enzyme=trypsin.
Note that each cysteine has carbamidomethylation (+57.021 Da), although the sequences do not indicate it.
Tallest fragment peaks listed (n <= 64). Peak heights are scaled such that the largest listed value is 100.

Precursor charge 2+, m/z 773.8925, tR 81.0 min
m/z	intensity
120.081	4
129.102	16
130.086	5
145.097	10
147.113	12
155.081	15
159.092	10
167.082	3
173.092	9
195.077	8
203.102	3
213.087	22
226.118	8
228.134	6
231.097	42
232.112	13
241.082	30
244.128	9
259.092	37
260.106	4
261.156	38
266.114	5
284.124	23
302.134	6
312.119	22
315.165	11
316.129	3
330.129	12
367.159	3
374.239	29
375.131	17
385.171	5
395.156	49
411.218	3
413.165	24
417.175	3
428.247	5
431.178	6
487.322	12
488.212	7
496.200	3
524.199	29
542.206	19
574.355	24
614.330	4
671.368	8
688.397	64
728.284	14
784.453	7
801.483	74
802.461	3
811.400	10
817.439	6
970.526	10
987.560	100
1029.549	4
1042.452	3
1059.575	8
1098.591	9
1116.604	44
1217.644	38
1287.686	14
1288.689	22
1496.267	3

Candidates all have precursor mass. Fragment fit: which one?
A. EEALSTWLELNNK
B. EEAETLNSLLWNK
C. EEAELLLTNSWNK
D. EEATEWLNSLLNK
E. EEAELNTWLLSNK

(D)
A count of matched b and y ions gives 6 for A, 7 for B, 6 for C, 14 for D and 7 for E.

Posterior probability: 0.99
Fragment assignments:
129.102,y1-H2O
130.086,y1-NH3
145.097,internal AT-CO
147.113,y1
155.081,internal AT-H2O
159.092,Imm-W
173.092,internal AT
228.134,internal LN
231.097,a2
241.082,b2-H2O
244.128,y2-NH3
259.092,b2
261.156,y2
302.134,a3
312.119,b3-H2O
315.165,internal LNS
316.129,internal EW
330.129,b3
374.239,y3
413.165,b4-H2O
417.175,internal TEW
428.247,internal LNSL
431.178,b4
487.322,y4
488.212,internal ATEW
542.206,b5-H2O
574.355,y5
671.368,y6-NH3
688.397,y6
728.284,b6-H2O
784.453,y7-NH3
801.483,y7
970.526,y8-NH3
987.560,y8
1042.452,b9-H2O
1098.591,y9-H2O
1116.604,y9
1217.644,y10
1288.689,y11